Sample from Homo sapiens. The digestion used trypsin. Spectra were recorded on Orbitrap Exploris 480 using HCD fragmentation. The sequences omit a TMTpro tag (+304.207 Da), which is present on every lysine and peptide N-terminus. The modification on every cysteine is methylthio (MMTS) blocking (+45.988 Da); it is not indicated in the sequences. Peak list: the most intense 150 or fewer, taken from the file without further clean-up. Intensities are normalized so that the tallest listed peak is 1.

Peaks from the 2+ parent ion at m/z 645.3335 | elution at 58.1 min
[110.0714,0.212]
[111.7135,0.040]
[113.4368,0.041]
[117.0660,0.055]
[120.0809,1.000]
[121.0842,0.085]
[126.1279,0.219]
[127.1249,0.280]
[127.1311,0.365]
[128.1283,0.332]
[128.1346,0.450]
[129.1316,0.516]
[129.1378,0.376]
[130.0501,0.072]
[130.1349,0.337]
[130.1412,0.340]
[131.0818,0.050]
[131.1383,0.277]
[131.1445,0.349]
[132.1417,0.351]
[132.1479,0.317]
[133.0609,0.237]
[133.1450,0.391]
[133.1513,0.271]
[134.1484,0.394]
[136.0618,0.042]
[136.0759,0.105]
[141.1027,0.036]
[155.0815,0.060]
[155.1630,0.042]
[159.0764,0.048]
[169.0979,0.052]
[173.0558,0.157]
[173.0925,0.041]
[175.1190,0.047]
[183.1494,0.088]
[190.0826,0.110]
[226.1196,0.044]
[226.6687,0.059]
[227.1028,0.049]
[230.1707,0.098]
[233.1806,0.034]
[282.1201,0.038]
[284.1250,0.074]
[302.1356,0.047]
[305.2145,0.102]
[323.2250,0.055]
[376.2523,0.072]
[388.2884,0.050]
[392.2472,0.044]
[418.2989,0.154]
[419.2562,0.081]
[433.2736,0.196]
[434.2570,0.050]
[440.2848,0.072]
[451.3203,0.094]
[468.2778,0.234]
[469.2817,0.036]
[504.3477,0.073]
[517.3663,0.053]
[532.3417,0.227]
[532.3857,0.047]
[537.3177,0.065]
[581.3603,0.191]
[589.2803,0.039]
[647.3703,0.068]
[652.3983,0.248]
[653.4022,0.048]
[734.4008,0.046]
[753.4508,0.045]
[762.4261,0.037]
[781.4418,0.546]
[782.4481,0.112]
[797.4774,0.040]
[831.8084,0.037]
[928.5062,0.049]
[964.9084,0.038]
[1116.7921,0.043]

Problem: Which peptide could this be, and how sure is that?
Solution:
1. YLAEFATGN (0.99)

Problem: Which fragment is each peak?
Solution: {"120.0809": "immonium F", "121.0842": "immonium F isotope", "126.1279": "reporter", "127.1249": "reporter", "127.1311": "reporter", "128.1283": "reporter", "128.1346": "reporter", "129.1316": "reporter", "129.1378": "reporter", "130.1349": "reporter", "130.1412": "reporter", "131.0818": "TG-CO internal", "131.1383": "reporter", "131.1445": "reporter", "132.1417": "reporter", "132.1479": "reporter", "133.1450": "reporter", "133.1513": "reporter", "134.1484": "reporter", "136.0759": "immonium Y", "155.0815": "AT-H2O internal", "159.0764": "TG internal", "173.0558": "y2-NH3", "173.0925": "AT internal", "190.0826": "y2", "305.2145": "tag ion", "440.2848": "a1", "468.2778": "b1", "469.2817": "b1 isotope", "581.3603": "b2", "652.3983": "b3", "653.4022": "b3 isotope", "753.4508": "a4", "781.4418": "b4", "782.4481": "b4 isotope", "928.5062": "b5"}

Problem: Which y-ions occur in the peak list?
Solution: y2.

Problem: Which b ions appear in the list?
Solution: b1, b2, b3, b4 and b5.

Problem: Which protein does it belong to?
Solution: 14-3-3 protein epsilon (YWHAE, P62258), residues 131 to 139.

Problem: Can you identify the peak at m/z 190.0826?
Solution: The annotation at m/z 190.0826 is y2, which stands for the last 2 residues (GN), charge 1+.